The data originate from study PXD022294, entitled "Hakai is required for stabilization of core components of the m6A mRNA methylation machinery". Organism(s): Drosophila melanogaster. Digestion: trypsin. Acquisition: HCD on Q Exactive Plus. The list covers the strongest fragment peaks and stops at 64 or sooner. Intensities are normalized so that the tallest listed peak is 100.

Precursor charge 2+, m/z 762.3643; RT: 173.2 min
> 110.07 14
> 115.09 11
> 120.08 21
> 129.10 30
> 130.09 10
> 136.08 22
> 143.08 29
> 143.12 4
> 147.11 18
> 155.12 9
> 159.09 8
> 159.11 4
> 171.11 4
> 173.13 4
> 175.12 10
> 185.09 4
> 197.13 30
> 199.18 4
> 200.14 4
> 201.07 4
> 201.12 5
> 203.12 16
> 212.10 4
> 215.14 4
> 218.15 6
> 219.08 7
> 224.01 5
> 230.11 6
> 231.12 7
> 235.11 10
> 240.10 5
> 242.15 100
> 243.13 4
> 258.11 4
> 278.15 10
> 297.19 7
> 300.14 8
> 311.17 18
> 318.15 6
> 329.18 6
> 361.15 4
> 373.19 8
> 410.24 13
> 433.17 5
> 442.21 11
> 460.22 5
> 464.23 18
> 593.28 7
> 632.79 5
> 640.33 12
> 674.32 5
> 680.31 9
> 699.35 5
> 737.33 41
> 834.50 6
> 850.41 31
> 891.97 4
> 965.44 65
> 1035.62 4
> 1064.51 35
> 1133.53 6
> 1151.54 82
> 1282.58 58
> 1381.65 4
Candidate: AAVMSVDLGSEWMK
Estimated probability: 0.99
Competing matches: none close
Modified residues: none
Monoisotopic mass: 1522.7160 Da
Matched intensity: 72%
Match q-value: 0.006
Neutral mass: 1522.714 Da
Termini: one end was not made by the enzyme
Residues the ladder does not order: none
Peaks accounted for: a2+ 115.09, y1-H2O+ 129.10, y1-NH3+ 130.09, b2+ 143.08, int AV-CO 143.12, y1+ 147.11, imm W 159.09, int AV 171.11, int MS-H2O 201.07, int VM-CO 203.12, int MS 219.08, int VM 231.12, b3+ 242.15, y2+ 278.15, int VMS-H2O 300.14, int VMS 318.15, b4+ 373.19, int MSVD 433.17, b5-H2O+ 442.21, b5+ 460.22, y3+ 464.23, y4+ 593.28, y11-H2O++ 632.79, b7+ 674.32, y5+ 680.31, y6+ 737.33, y7+ 850.41, y8+ 965.44, y9+ 1064.51, y10-H2O+ 1133.53, y10+ 1151.54, y11+ 1282.58, y12+ 1381.65